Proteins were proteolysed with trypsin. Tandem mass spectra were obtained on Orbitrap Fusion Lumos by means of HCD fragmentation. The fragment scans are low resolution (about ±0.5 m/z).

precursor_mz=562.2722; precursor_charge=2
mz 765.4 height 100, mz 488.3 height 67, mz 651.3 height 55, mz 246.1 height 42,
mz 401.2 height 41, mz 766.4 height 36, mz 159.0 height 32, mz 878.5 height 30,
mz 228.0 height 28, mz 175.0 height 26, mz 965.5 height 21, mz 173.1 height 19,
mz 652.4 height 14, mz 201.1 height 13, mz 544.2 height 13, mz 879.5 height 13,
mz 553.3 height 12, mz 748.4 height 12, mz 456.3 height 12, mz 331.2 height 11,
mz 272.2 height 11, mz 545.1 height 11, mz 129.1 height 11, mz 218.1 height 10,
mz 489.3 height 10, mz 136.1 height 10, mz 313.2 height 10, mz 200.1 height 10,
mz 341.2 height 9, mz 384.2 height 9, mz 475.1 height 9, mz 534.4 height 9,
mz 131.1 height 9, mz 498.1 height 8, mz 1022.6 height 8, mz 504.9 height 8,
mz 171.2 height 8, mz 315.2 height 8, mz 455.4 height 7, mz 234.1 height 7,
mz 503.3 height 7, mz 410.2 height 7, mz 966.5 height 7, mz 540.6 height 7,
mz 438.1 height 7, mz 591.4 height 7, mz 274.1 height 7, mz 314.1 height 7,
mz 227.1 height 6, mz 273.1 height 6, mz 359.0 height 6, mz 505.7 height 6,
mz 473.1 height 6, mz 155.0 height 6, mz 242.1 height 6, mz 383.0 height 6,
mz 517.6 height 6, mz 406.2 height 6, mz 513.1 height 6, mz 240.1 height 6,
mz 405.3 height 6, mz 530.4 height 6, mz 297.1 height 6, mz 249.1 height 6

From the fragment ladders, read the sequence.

Precursor m/z 562.2722, charge 2+, neutral mass 1122.530 Da.

y series, C-terminal residue first, counted from water plus a proton (19.018):
y1 175.0: +156.0 = R
y3 401.2: +226.2 = possibly E + P, or L/I + L/I
y4 488.3: +87.1 = S
y5 651.3: +163.0 = Y
y6 765.4: +114.1 = N
y7 878.5: +113.1 = L/I
y8 965.5: +87.0 = S
y9 1022.6: +57.1 = G
MH+ minus the last y ion: 100.9 = T

Start at 1.007 (a proton) and follow the b series from the N-terminus:
b2 159.0: +158.0 = possibly A + S, or G + T
b3 246.1: +87.1 = S

These singly charged ions give only part of the sequence: TGSLNYS{226.2}R. L stands for leucine or isoleucine, which have the same mass.

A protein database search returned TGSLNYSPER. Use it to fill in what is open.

226.2: PE, 226.095 by calculation
Calculated mass 1122.531 Da; observed 1122.530 Da.

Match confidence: 99%
Assigned peaks: 175.0 (y1); 401.2 (y3); 488.3 (y4); 651.3 (y5); 765.4 (y6); 878.5 (y7); 965.5 (y8); 1022.6 (y9); 159.0 (b2); 246.1 (b3); 384.2 (y3-NH3); 748.4 (y6-NH3); 228.0 (b3-H2O); 341.2 (b4-H2O); 455.4 (b5-H2O); 131.1 (a2); 218.1 (a3); 331.2 (a4); 553.3 (p-H2O^2); 136.1 (imm. Y); 489.3 (y4 13C); 652.4 (y5 13C); 766.4 (y6 13C); 879.5 (y7 13C); 966.5 (y8 13C)